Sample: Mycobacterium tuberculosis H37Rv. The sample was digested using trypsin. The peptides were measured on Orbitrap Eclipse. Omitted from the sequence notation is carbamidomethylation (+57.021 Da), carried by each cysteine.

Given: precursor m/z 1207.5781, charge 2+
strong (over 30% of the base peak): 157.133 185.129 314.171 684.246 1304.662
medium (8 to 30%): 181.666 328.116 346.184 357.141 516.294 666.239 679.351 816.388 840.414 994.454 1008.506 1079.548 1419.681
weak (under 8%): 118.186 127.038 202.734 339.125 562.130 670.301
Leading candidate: AIEIPDGSPDDPGAAETVYGLGNR, fairly confident
Formula: C103H160N28O39; Theoretical neutral mass: 2413.1397 Da; Backbone bonds with an ion: 11 of 23; Order not shown by the fragments: A1-I2, P5-S8, P9-D10, P12-A14, E16-V18, G20-L21, G22-R24
Ions assigned: y3 (346.184), y5 (516.294), y6 (679.351), y9 (1008.506), y10 (1079.548), y13 (1304.662), y14 (1419.681), y16²⁺ (816.388), y20²⁺ (994.454), b2 (185.129), b3 (314.171), a2 (157.133), int. PDD (328.116), int. PDGS (357.141)